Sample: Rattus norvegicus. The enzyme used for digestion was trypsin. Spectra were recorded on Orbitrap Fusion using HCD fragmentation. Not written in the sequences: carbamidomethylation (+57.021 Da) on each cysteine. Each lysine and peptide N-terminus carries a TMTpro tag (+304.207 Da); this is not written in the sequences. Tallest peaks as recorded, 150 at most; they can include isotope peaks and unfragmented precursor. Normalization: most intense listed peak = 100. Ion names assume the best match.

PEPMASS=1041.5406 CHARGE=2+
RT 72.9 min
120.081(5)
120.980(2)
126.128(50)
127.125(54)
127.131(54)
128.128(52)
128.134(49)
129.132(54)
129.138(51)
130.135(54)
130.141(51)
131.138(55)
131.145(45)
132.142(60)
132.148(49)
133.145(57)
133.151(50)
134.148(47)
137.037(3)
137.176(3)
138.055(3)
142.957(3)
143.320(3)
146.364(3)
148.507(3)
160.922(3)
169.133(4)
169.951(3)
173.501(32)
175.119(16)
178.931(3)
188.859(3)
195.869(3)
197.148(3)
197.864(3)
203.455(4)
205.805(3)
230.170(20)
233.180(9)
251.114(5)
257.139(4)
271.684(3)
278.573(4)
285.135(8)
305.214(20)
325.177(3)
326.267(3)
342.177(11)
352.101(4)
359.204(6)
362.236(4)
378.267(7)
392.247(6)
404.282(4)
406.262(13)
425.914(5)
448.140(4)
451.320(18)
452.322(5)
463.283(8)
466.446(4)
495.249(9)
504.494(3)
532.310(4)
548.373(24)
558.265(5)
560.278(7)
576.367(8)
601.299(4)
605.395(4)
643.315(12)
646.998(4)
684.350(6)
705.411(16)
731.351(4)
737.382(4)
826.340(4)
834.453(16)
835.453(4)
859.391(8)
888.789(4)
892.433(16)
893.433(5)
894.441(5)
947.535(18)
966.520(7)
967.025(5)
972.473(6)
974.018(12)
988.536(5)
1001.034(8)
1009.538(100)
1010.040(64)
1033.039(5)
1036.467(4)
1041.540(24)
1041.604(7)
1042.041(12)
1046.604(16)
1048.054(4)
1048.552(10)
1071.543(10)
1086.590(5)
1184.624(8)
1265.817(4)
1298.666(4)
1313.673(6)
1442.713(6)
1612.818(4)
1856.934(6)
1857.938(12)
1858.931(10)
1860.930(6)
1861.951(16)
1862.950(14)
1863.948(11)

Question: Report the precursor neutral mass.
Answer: 2081.067 Da, the result of (m/z minus 1.00728) times 2.

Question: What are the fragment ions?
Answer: prec-CH4SO(2+) (1009.538) | prec-CH4SO(2+) M+1 (1010.040) | reporter ion (132.142) | reporter ion (133.145) | reporter ion (131.138) | reporter ion (130.135) | reporter ion (127.125) | reporter ion (129.132) | reporter ion (127.131) | reporter ion (128.128) | reporter ion (130.141) | reporter ion (129.138) | reporter ion (133.151) | reporter ion (126.128) | reporter ion (132.148) | reporter ion (128.134) | reporter ion (134.148) | reporter ion (131.145) | prec(2+) (1041.540) | a3 (548.373) | cleaved tag (305.214) | b6 (947.535) | y1 (175.119) | b5 (834.453) | b7 (1046.604) | b4 (705.411) | b1 (406.262) | prec(2+) M+1 (1042.041) | y6-CH4SO (643.315) | y3-NH3 (342.177) | y10-CH4SO (1071.543) | y8-CH4SO (859.391) | y11-CH4SO (1184.624) | b2 (463.283) | b3 (576.367) | a1 (378.267) | y5 (560.278) | y3 (359.204) | y13-CH4SO (1442.713) | y9-CH4SO (972.473) | y12-CH4SO (1313.673) | b5 M+1 (835.453) | y9 (1036.467) | y15-CH4SO (1612.818)

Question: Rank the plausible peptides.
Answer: TGLEELVLSEM(ox)NSPSR
Posterior probability: 99%

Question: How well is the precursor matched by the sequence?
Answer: The calculated m/z is 1041.5390, so the error is +1.5 ppm.

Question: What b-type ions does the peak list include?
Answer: b1, b2, b3, b4, b5, b6 and b7.

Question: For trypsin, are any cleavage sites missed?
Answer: Zero missed sites.